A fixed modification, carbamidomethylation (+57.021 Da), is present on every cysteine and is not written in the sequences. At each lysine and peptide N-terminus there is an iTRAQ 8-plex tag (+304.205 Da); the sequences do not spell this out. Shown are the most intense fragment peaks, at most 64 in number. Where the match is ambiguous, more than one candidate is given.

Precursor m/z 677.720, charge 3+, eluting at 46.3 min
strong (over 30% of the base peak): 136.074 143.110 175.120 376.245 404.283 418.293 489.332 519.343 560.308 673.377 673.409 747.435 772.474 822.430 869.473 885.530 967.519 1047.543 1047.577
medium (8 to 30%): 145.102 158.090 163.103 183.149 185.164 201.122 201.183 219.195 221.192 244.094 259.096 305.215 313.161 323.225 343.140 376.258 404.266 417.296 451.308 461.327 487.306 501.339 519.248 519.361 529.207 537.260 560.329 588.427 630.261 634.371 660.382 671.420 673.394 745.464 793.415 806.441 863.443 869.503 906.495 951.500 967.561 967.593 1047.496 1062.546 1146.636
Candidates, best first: {"ITPMNADVIVLGLQSR": 0.99}
Modified residues: only the fixed ones; Molecular formula: C82[13C]7H155N24[15N]O26S; Calculated mass: 2030.1501 Da; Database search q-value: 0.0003; Protein: PH domain-containing protein (AFAP1L2, A0ABI7W395); Precursor neutral mass: 2030.138 Da; Order not shown by the fragments: P3-M4, N5-D7, V8-I9, G12-S15
Ion assignments: {"y1-NH3": 158.090, "y1": 175.120, "int(PMN)": 343.140, "b1": 418.293, "b2-H2O": 501.339, "b2": 519.343, "int(PMNAD)": 529.207, "y5": 560.308, "y6": 673.394, "b4": 747.435, "y7": 772.474, "y9-NH3": 967.593, "b7": 1047.543}

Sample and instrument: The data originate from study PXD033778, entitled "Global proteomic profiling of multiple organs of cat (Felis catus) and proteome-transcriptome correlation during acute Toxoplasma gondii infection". Species of origin: Felis catus. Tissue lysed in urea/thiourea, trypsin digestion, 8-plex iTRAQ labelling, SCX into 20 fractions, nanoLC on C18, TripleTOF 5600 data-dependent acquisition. Conditions of this sample: time: 7 days post-infection. The peptides come from proteins digested with trypsin. These spectra were measured on TripleTOF 5600.